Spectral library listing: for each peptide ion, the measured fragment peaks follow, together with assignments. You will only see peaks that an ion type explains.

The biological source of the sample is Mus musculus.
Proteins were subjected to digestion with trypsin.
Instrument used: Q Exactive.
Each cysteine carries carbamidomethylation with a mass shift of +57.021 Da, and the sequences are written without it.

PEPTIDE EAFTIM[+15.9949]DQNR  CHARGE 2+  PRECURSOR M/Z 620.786
173.093 463 a(2)
175.119 351 y(1)
183.077 101 b(2)-18
201.087 341 b(2)
221.129 223 int(FT-28)
231.113 94 int(FT-18)
249.124 124 int(FT)
289.161 73 y(2)
330.145 62 b(3)-18
348.158 65 b(3)
400.194 76 y(3)-17
417.221 503 y(3)
431.194 270 b(4)-18
515.223 66 y(4)-17
532.248 447 y(4)
547.263 66 y(9)-18(2+)
615.286 808 y(5)-64
662.257 73 y(5)-17
679.284 999 y(5)
728.371 767 y(6)-64
792.368 594 y(6)
829.419 713 y(7)-64
893.418 465 y(7)
976.485 339 y(8)-64
1040.484 184 y(8)
Probability: 0.99

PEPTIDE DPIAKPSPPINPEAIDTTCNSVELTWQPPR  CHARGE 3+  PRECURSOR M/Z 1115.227
175.119 143 y(1)
227.103 37 int(PE)
272.171 54 y(2)
298.140 135 int(PEA)
326.170 67 b(3)
351.213 42 y(3)-18
369.225 999 y(3)
397.209 70 b(4)
492.284 59 int(PSPPI)
497.283 175 y(4)
683.363 196 y(5)
709.387 70 b(7)
784.410 277 y(6)
897.493 213 y(7)
1016.578 160 b(10)
1026.532 348 y(8)
1125.604 149 y(9)
1130.618 156 b(11)
1212.636 73 y(10)
1326.668 57 y(11)
1486.709 60 y(12)
Probability: 0.99

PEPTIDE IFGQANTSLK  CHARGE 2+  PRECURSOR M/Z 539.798
130.087 25 y(1)-17
147.113 66 y(1)
173.129 221 int(SL-28)
177.102 21 int(FG-28)
186.087 48 int(GQ)
201.123 16 int(SL)
205.098 20 int(FG)
216.099 22 int(NT)
233.165 560 a(2)
257.125 14 int(GQA)
260.197 56 y(2)
261.160 112 b(2)
287.135 23 int(ANT)
333.156 23 int(FGQ)
347.229 95 y(3)
448.277 104 y(4)
483.258 17 y(9)(2+)
545.296 27 y(5)-17
562.321 83 y(5)
633.357 308 y(6)
744.389 74 y(7)-17
761.416 92 y(7)
800.424 51 y(8)-18
801.412 115 y(8)-17
818.437 999 y(8)
947.494 25 y(9)-18
948.483 19 y(9)-17
965.506 371 y(9)
Probability: 0.99